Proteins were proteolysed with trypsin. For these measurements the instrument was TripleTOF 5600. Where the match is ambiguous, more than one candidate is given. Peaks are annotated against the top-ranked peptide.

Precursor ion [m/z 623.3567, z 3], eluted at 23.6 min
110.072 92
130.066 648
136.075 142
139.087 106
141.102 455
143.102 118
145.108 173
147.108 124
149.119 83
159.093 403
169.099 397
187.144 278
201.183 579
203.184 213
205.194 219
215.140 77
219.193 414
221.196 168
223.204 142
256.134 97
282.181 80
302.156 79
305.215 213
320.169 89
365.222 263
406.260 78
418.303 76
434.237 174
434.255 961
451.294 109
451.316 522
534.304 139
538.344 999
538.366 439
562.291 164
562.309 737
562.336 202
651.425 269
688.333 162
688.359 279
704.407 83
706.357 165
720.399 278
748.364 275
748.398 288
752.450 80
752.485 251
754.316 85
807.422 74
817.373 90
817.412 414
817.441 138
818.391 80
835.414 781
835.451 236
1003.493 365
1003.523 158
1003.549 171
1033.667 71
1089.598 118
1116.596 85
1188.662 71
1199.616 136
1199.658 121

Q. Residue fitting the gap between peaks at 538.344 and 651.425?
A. With a residue mass of 113.084, leucine or isoleucine (L/I) matches the gap of 113.081.

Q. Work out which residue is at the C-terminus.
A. Lysine, K.

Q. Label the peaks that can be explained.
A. 451.316 = y1; 538.344 = y2; 651.425 = y3; 752.485 = y4; 1033.667 = y7; 434.255 = b1; 562.309 = b2; 748.398 = b3; 835.414 = b4; 1003.523 = b6; 1116.596 = b7; 817.412 = b4-18; 818.391 = b4-17; 1199.616 = b8-18; 406.260 = a1; 720.399 = a3; 187.144 = LT-28 internal; 215.140 = LT internal; 282.181 = PAL internal; 159.093 = imm(W); 305.215 = intact tag

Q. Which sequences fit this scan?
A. [iTRAQ8plex]-EQWSPALTISK[iTRAQ8plex] (very high)

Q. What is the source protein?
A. UBC core domain-containing protein (Ahy_B01g051582, A0A445AMH7), residues 222 to 232; number of other genes with the same peptide: 7.

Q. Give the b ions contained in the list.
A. b1, b2, b3, b4, b6 and b7.

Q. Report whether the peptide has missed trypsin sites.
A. Missed cleavages: none.

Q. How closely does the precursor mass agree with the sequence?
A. Against the calculated m/z of 623.3628, the error is -9.7 ppm.